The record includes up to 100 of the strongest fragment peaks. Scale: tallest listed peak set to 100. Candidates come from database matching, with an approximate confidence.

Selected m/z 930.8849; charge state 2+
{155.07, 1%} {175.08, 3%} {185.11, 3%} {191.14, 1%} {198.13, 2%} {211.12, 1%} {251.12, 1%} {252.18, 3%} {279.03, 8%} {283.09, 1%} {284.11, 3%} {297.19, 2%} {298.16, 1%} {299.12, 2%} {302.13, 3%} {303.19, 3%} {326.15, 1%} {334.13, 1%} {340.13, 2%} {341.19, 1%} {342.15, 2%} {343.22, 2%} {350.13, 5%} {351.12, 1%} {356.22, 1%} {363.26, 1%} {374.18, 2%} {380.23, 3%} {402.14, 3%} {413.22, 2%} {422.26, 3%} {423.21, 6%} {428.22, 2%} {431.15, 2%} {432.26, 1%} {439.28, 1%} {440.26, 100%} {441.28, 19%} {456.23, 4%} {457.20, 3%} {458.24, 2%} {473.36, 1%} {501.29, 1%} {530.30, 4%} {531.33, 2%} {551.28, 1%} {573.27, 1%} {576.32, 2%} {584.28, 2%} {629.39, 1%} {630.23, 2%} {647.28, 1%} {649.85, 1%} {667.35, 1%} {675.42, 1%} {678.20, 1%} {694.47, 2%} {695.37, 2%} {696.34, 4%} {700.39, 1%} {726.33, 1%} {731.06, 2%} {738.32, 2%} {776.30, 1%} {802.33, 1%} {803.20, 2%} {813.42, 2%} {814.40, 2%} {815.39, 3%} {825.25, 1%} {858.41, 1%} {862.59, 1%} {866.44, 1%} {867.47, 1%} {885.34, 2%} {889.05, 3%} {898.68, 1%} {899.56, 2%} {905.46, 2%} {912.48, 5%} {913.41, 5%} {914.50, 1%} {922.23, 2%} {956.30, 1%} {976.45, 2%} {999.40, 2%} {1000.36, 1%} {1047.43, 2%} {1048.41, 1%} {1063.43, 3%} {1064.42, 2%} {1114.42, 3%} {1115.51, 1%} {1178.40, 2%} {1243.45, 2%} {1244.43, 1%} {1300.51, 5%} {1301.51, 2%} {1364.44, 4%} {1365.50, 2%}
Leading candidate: unassigned
Measured neutral mass: 1859.755 Da

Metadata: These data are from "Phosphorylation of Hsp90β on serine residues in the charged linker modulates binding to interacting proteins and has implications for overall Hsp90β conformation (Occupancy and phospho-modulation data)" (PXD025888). Species: Homo sapiens. Acquisition instrument: Orbitrap Fusion. Fragment m/z values are accurate only to about 0.5.